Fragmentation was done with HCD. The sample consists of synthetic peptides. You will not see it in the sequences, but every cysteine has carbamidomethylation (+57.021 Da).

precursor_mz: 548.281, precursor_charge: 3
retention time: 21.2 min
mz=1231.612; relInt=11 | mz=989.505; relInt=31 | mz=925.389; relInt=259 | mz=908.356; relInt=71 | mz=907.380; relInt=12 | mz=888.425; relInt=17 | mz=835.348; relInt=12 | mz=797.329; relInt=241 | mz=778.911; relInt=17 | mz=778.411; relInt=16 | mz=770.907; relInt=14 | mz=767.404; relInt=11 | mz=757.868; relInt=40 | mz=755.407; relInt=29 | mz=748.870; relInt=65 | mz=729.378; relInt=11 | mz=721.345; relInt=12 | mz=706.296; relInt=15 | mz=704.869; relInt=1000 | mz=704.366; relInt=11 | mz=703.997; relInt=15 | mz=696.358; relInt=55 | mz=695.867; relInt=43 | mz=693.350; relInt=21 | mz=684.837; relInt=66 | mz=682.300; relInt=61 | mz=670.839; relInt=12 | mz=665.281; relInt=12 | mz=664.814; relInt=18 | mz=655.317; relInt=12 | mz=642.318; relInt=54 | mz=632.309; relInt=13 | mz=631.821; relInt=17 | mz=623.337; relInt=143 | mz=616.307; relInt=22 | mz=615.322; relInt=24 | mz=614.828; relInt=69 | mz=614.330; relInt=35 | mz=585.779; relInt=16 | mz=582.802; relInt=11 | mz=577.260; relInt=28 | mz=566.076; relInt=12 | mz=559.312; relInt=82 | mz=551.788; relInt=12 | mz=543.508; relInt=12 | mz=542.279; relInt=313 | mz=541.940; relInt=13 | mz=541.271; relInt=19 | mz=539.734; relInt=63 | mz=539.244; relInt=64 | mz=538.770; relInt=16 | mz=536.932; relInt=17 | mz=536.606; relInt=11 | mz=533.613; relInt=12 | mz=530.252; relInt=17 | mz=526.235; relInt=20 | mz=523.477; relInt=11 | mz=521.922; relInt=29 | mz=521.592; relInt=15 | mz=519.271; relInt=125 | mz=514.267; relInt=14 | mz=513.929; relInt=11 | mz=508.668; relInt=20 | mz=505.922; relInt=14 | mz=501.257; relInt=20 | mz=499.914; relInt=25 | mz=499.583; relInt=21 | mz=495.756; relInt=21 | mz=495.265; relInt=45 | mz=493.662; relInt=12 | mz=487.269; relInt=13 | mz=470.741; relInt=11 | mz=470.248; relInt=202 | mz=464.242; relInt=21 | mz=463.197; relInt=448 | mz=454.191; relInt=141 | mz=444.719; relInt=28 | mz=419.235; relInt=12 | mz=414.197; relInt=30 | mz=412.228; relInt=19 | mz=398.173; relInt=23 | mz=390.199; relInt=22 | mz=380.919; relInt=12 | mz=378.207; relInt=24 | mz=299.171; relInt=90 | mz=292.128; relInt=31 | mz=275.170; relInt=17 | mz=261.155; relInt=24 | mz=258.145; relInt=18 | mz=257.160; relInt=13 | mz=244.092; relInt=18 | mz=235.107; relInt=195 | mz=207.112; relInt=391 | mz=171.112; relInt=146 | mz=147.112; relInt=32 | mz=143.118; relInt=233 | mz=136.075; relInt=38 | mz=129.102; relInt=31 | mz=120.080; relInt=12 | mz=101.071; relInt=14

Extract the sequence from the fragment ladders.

Precursor m/z = 548.281, charge = 3+, neutral mass = 1641.821 Da.

Beginning at water plus a proton (19.018), read the y ions from the C-terminus:
y1 147.112: +128.094 = K
y2 275.170: +128.058 = Q
y3 412.228: +137.058 = H
y4 541.271: +129.043 = E
y5 642.318: +101.047 = T
y6 755.407: +113.089 = L/I
y8 989.505: +234.098 = tentatively A + Y, or F + S, or H + P, order unknown
Mass difference, last y ion to MH+: 653.32 = an unresolved gap

Take a proton (1.007) as the start and read the b series from the N-terminus:
b2 235.107: +234.100 = tentatively A + Y, or F + S, or H + P, order unknown
b3 398.173: +163.066 = Y
b4 526.235: +128.062 = Q
b 888.425: +362.190 = an unresolved gap
b 1231.612: +343.187 = an unresolved gap
Subtract the last b ion from the whole peptide (MH+, less water): 393.21 = an unresolved gap

Given the precursor mass, the b ion at 526.235 and the y ion at 989.505 break bonds that are 128.10 apart: K

These singly charged ions give only part of the sequence: [gap 234.100]YQK[gap 234.098]LTEHQK. Read L as L or I.

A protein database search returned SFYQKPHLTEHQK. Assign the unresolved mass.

234.100: SF, 234.100 by calculation
234.098: PH, 234.112 by calculation
The whole peptide comes to 1641.826 Da, against 1641.821 measured.

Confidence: secure, 99%
Fragment annotation:
mz,ion
147.112,y1
275.170,y2
412.228,y3
541.271,y4
642.318,y5
755.407,y6
378.207,y6++
989.505,y8
495.265,y8++
559.312,y9++
623.337,y10++
704.869,y11++
470.248,y11+++
778.411,y12++
519.271,y12+++
235.107,b2
398.173,b3
526.235,b4
888.425,b7
444.719,b7++
501.257,b8++
551.788,b9++
1231.612,b10
616.307,b10++
684.837,b11++
748.870,b12++
129.102,y1-H2O
257.160,y2-H2O
258.145,y2-NH3
614.330,y10-H2O++
614.828,y10-NH3++
695.867,y11-H2O++
696.358,y11-NH3++
207.112,a2
542.279,p-H2O+++
292.128,internal YQ
101.071,imm. Q
120.080,imm. F
136.075,imm. Y
778.911,y12++ isotope